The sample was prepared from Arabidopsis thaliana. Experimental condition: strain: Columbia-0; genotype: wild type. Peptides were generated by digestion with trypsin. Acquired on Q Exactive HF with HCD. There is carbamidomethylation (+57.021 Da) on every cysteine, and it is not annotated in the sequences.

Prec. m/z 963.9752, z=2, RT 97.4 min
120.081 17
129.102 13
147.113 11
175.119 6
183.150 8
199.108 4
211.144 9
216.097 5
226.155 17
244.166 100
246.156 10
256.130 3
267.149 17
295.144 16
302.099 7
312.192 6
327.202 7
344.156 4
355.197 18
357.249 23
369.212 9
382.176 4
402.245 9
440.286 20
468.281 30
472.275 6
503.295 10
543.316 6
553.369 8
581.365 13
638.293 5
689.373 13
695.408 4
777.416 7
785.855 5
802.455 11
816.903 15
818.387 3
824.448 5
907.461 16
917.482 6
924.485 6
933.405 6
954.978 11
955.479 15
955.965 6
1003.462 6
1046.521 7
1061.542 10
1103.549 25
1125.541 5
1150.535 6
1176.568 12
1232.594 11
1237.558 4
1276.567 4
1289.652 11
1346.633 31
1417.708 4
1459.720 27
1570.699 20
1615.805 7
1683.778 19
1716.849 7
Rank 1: FFSQQLDHFSFADLPK
Posterior probability: 0.99
Alternative assignments: none
Mods: none
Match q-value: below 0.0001
Assignments: 147.11 = y1 | 244.17 = y2 | 357.25 = y3 | 472.28 = y4 | 543.32 = y5 | 777.42 = y7 | 924.49 = y8 | 1061.54 = y9 | 1176.57 = y10 | 1289.65 = y11 | 1417.71 = y12 | 816.90 = y14^2 | 295.14 = b2 | 382.18 = b3 | 638.29 = b5 | 1003.46 = b8 | 1150.54 = b9 | 1237.56 = b10 | 1570.70 = b13 | 785.86 = b13^2 | 1683.78 = b14 | 129.10 = y1-H2O | 226.16 = y2-H2O | 907.46 = y8-NH3 | 267.15 = a2 | 216.10 = int(SQ) | 344.16 = int(SQQ) | 120.08 = F immonium
Likely co-fragmented peptide: LPTGVINEGEDIWTGVAR, 2+, precursor 964.00. Ions: 175.12 = y1 | 211.14 = b2 | 246.16 = y2 | 312.19 = b3 | 369.21 = b4 | 402.25 = y4 | 468.28 = b5 | 503.30 = y5 | 581.37 = b6 | 689.37 = y6 | 695.41 = b7 | 802.46 = y7 | 824.45 = b8 | 917.48 = y8 | 1046.52 = y9 | 1103.55 = y10 | 1125.54 = b11 | 1232.59 = y11 | 1346.63 = y12 | 1459.72 = y13 | 1615.81 = y15 | 1716.85 = y16